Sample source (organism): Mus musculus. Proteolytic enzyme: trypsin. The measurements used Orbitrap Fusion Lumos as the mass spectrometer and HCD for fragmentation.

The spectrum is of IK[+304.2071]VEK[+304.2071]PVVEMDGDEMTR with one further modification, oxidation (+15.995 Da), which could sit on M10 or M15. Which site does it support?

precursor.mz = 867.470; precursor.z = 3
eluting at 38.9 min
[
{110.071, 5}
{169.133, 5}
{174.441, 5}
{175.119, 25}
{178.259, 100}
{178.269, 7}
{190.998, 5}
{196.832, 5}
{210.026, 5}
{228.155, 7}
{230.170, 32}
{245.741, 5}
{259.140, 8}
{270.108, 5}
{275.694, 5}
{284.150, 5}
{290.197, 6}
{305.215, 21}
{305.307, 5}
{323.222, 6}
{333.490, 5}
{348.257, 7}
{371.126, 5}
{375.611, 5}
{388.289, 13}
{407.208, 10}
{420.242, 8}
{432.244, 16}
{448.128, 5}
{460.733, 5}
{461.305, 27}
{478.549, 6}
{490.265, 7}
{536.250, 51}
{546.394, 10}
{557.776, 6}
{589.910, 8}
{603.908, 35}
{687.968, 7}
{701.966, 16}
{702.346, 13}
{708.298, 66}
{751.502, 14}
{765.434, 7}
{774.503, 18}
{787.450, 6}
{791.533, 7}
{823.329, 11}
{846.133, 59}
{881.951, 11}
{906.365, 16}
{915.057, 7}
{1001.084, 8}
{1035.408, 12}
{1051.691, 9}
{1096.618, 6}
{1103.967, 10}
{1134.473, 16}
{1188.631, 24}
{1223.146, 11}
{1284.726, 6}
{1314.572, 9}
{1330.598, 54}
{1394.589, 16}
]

Fits M10, not M15: y4 at 536.250, y6 at 708.298 and y7 at 823.329. The modification resides on M10; written in full, IK[+304.2071]VEK[+304.2071]PVVEM[+15.9949]DGDEMTR.

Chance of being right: 0.99
Ion assignments:
ion	m/z
y6	708.298
parent-CH4SO(3+)	846.133
y12-CH4SO	1330.598
y4	536.250
b5(2+)	603.908
y1	175.119
whole tag	305.215
b4	774.503
y8-CH4SO	906.365
y10-CH4SO	1134.473
b7(2+)	701.966
y12	1394.589
b8(2+)	751.502
y9-CH4SO	1035.408
y7	823.329
b2	546.394
y3	407.208
y2-NH3	259.140